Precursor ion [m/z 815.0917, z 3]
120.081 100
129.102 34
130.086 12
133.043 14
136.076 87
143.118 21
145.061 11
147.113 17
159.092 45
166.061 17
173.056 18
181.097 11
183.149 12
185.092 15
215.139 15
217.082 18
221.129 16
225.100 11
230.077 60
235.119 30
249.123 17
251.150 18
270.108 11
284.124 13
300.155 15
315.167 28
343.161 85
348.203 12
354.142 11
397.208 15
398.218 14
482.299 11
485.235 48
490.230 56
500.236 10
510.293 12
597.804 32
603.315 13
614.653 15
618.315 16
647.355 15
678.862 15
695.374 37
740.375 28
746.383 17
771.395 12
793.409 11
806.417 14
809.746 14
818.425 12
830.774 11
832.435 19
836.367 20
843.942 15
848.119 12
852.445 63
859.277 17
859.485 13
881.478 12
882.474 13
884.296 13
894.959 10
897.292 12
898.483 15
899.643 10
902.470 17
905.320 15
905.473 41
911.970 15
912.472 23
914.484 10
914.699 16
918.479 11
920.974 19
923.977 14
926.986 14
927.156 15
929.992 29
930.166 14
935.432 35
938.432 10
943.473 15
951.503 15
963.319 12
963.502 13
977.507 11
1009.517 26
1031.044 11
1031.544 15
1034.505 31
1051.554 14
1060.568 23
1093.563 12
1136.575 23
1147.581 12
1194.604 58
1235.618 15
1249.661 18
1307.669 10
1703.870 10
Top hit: [+43.0058]-EGLFIHPGELLPHQHPIHSEL 0.90
Elemental formula: C112H167N31O31
Calculated mass: 2442.2444 Da
Bond coverage: 11 of 20
Taxon: Trichoplusia ni
Neutral mass: 2442.253 Da
Residues whose order the peaks leave open: P7-L10, P12-Q14, P16-I17, H18-L21
Annotation: y4 = 485.235 | y6 = 695.374 | y7 = 832.435 | y10 = 1194.604 | y10²⁺ = 597.804 | y11 = 1307.669 | y15 = 1703.870 | y15²⁺ = 852.445 | y16²⁺ = 920.974 | y17²⁺ = 977.507 | b1 = 173.056 | b2 = 230.077 | b3 = 343.161 | b4 = 490.230 | b5 = 603.315 | b6 = 740.375 | b10 = 1136.575 | b11 = 1249.661 | b14²⁺ = 806.417 | y8-NH3 = 943.473 | y15-NH3²⁺ = 843.942 | y16-H2O²⁺ = 911.970 | y16-NH3²⁺ = 912.472 | b20-H2O²⁺ = 1147.581 | a1 = 145.061 | a3 = 315.167 | int. SE = 217.082 | int. HS = 225.100 | int. HP = 235.119 | int. IH = 251.150 | int. PGE = 284.124 | int. GEL = 300.155 | int. IHP = 348.203 | int. HSE = 354.142 | int. PGEL = 397.208 | int. FIH = 398.218 | int. PHQH = 500.236 | int. PGELL = 510.293 | imm F = 120.081

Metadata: The sample material stems from Trichoplusia ni. Recorded for this sample: strain: High Five cells; material: purified recombinant human UBR4/KCMF1/CALM1 complex with copurified insect proteins; extract: HisTrap affinity and size-exclusion purification. Proteolysis: trypsin. Fragment spectra were generated by HCD and measured on Orbitrap Exploris 480.